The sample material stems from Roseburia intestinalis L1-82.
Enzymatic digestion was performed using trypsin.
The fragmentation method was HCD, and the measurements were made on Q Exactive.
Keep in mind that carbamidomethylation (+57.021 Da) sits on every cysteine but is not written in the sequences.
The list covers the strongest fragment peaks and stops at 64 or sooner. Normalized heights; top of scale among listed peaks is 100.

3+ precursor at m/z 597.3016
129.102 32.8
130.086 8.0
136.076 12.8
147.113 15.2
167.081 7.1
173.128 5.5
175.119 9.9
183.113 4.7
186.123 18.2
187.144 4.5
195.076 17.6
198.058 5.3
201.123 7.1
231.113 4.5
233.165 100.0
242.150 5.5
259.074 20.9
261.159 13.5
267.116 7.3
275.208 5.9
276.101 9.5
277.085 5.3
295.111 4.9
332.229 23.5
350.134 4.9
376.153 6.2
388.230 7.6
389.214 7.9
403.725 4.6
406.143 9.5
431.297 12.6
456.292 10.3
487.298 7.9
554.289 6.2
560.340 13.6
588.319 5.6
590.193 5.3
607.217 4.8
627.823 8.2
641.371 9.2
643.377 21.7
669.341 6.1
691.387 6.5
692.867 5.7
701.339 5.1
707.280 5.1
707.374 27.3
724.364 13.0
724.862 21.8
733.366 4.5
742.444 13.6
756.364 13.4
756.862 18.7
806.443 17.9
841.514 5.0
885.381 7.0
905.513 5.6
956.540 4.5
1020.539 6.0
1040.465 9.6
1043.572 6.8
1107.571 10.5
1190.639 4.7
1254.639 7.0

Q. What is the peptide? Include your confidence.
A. FIQM(+15.99)FSDVVM(+15.99)EVGKK (prob. 99%)

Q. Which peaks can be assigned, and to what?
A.
* 129.102 = y1-H2O+
* 130.086 = y1-NH3+
* 147.113 = y1+
* 186.123 = internal GK
* 233.165 = a2+
* 242.150 = internal IQ
* 259.074 = internal M(+15.99)E-H2O
* 261.159 = b2+
* 267.116 = internal M(+15.99)F-CO
* 275.208 = y2+
* 276.101 = internal QM(+15.99)
* 277.085 = internal M(+15.99)E
* 295.111 = internal M(+15.99)F
* 332.229 = y3+
* 350.134 = internal FSD
* 376.153 = internal VM(+15.99)E
* 389.214 = b3+
* 403.725 = y7++
* 431.297 = y4+
* 554.289 = y10++
* 560.340 = y5+
* 627.823 = y11++
* 643.377 = y6-CH4SO+
* 669.341 = y12-CH4SO++
* 701.339 = y12++
* 707.374 = y6+
* 742.444 = y7-CH4SO+
* 756.364 = y13-H2O++
* 756.862 = y13-NH3++
* 806.443 = y7+
* 841.514 = y8-CH4SO+
* 885.381 = b7+
* 905.513 = y8+
* 956.540 = y9-CH4SO+
* 1020.539 = y9+
* 1043.572 = y10-CH4SO+
* 1107.571 = y10+
* 1190.639 = y11-CH4SO+
* 1254.639 = y11+